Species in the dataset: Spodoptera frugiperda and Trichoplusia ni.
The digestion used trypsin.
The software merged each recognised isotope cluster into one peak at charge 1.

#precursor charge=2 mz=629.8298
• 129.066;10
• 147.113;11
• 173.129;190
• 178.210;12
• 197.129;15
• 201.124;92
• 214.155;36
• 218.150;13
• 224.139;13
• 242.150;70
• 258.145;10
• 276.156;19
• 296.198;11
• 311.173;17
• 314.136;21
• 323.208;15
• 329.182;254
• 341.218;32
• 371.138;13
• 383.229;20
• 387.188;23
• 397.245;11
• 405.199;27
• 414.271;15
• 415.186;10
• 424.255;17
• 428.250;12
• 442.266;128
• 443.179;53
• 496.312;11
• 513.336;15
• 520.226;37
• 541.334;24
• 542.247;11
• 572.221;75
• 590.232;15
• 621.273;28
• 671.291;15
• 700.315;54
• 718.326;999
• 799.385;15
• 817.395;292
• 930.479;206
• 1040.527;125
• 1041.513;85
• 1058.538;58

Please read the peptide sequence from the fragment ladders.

Precursor: m/z 629.8298; charge: 2+; neutral mass: 1257.645 Da.

y series, C-terminal end first, starting from the mass of water plus a proton (19.018):
y1 147.113: +128.095 = K
y2 276.156: +129.043 = E
y3 405.199: +129.043 = E
y4 520.226: +115.027 = D
y5 621.273: +101.047 = T
y6 718.326: +97.053 = P
y7 817.395: +99.069 = V
y8 930.479: +113.084 = L/I
y9 1058.538: +128.059 = Q
How far from the last y ion to MH+? 200.11 = a gap, perhaps L/I + S, or T + V

b series | from N-terminus | start H+ (1.007):
b2 201.124: +200.117 = a gap, perhaps L/I + S, or T + V
b3 329.182: +128.058 = Q
b4 442.266: +113.084 = L/I
b5 541.334: +99.068 = V

Partial sequence: <200.117>QLVPTDEEK. Any L could be I.

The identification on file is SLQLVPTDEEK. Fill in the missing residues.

Gap 200.117 -> SL (200.116)
Whole peptide: calculated 1257.645 Da, measured 1257.645.

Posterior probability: 0.99
Annotation:
y1 147.113
a2 173.129
int VP 197.129
b2 201.124
int LQ-CO 214.155
int LQ 242.150
y2-H2O 258.145
y2 276.156
b3-H2O 311.173
int PTD 314.136
b3 329.182
int QLV 341.218
y3-H2O 387.188
y3 405.199
a4 414.271
b4-H2O 424.255
b4 442.266
int PTDE 443.179
a5 513.336
y4 520.226
b5 541.334
int PTDEE 572.221
y5 621.273
y6-H2O 700.315
y6 718.326
y7-H2O 799.385
y7 817.395
y8 930.479
y9-H2O 1040.527
y9-NH3 1041.513
y9 1058.538